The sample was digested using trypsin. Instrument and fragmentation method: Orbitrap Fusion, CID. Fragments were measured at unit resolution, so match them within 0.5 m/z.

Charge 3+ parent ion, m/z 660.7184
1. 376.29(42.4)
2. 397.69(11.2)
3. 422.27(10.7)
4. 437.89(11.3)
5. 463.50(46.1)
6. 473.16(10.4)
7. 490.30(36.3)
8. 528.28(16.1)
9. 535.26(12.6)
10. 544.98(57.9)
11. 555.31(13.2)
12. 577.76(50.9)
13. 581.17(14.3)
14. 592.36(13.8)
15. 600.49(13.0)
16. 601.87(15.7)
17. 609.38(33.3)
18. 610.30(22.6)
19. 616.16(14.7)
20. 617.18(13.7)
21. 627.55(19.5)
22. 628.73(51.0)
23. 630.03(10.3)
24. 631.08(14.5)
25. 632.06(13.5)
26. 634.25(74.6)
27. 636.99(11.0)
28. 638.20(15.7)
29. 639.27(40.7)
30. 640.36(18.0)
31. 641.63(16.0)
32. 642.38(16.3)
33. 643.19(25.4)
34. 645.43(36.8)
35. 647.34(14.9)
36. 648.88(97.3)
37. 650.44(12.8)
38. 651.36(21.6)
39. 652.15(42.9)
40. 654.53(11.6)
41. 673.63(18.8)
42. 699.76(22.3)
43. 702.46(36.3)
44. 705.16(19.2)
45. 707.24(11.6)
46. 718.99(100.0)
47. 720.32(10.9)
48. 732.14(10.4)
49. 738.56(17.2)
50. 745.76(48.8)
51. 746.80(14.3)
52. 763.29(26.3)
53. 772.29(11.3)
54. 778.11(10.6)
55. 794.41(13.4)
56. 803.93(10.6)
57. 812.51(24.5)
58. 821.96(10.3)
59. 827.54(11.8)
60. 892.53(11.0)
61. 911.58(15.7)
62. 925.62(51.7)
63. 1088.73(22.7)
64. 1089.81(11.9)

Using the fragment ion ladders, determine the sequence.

The 3+ precursor ion, m/z 660.7184, has neutral mass 1979.133 Da.

Starting from water plus a proton (19.018), the y series reads from the C-terminus:
y1 376.29: +357.27 = K(+229.16)
y2 490.30: +114.01 = N
y4 634.25: +143.95 = a mass that would fit G + S
y5 763.29: +129.04 = E
y6 892.53: +129.24 = E
Step from the final y ion to the whole peptide (MH+): 1087.61 = an unassigned stretch

b fragments, read from the N-terminus, starting with one proton (1.007):
b ion 555.31: +554.30 = an unassigned stretch
b ion 642.38: +87.07 = S
b ion 812.51: +170.13 = a mass that would fit A + V, or G + L/I
b ion 925.62: +113.11 = L/I
b ion 1088.73: +163.11 = Y

So far the sequence reads {554.30}S{170.13}LYEE{143.95}NK[TMT6plex], with masses in place of the unread parts. Each L may be isoleucine.

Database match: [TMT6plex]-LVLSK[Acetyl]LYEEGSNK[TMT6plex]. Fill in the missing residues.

554.30 = [TMT6plex]-LVL (calculated 554.399)
170.13 = K[Acetyl] (calculated 170.106)
143.95 = GS (calculated 144.053)
Calculated mass 1979.134 Da; observed 1979.133 Da.

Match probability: 99%
Labelled peaks: 376.29 = y(1), 463.50 = b(6)++, 490.30 = y(2), 528.28 = y(7)++, 544.98 = b(7)++, 555.31 = b(3), 600.49 = b(8)-H2O++, 609.38 = b(8)++, 634.25 = y(4), 642.38 = b(4), 702.46 = b(10)++, 745.76 = b(11)++, 763.29 = y(5), 812.51 = b(5), 892.53 = y(6), 925.62 = b(6), 1088.73 = b(7), 1089.81 = b(7) M+1